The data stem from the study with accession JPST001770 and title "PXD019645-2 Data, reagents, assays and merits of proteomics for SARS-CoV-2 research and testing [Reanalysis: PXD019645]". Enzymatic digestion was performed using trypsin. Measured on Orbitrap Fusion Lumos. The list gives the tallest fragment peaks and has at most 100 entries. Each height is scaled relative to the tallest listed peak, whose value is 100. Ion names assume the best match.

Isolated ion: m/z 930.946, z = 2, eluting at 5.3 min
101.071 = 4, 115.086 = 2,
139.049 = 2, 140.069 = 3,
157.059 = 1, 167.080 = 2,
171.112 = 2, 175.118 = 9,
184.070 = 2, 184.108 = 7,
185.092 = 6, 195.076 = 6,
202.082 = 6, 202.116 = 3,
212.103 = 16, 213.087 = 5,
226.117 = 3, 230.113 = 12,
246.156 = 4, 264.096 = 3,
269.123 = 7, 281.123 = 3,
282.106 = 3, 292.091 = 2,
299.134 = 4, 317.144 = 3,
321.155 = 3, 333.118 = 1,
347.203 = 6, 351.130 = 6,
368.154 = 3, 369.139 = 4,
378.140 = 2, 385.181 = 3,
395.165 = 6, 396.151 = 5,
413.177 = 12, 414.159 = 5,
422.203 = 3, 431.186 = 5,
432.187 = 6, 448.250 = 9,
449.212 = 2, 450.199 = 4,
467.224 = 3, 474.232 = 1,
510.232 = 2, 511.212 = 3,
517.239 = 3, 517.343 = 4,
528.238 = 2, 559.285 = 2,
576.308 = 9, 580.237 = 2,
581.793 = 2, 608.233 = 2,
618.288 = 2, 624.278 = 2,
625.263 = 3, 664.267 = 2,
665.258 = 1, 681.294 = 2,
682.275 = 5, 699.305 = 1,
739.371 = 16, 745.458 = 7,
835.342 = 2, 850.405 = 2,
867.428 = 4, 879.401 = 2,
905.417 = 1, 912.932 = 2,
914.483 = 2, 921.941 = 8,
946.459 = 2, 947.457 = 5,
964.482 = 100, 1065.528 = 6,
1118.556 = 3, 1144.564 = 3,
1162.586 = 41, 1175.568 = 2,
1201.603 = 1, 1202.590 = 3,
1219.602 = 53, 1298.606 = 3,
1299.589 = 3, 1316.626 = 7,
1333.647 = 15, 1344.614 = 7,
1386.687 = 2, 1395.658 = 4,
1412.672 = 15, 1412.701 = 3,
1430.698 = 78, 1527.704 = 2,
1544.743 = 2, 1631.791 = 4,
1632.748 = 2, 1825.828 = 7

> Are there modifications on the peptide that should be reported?
Negative.

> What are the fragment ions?
y1 +R = 175.118, y2 +A = 246.156, y3 +T = 347.203, y4 +T = 448.250, y5 +Q = 576.308, y6 +Y = 739.371, y7 +Q = 867.428, y8 +P = 964.482, y9 +T = 1065.528, y10 +P = 1162.586, y10^2 = 581.793, y11 +G = 1219.602, y12 +N = 1333.647, y13 +P = 1430.698, y14 +N = 1544.743, b2 +QT = 230.113, b3 +S = 317.144, b4 +N = 431.186, b5 +P = 528.238, b7 +NG = 699.305, y5-17 = 559.285, y7-17 = 850.405, y8-17 = 947.457, y8-17^2 = 474.232, y10-18 = 1144.564, y11-18 = 1201.603, y12-17 = 1316.626, y13-18 = 1412.701, y14-17 = 1527.704, b2-18 = 212.103, b2-17 = 213.087, b3-18 = 299.134, b4-18 = 413.177, b4-17 = 414.159, b5-18 = 510.232, b5-17 = 511.212, b6-18 = 624.278, b7-18 = 681.294, b7-17 = 682.275, b9-18 = 879.401, a1 = 101.071, a2 = 202.116, precursor-18^2 = 921.941, int SN-18 = 184.070, int SN = 202.082, int PQ = 226.117, int PNG = 269.123, int PNGPT = 467.224, int PQYQ = 517.239, int PQYQT = 618.288

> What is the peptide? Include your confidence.
QTSNPNGPTPQYQTTAR
ID confidence: firm, 99%

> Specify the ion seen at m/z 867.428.
Assignment for m/z 867.428: y7, i.e. the last 7 residues (QYQTTAR), charge 1+.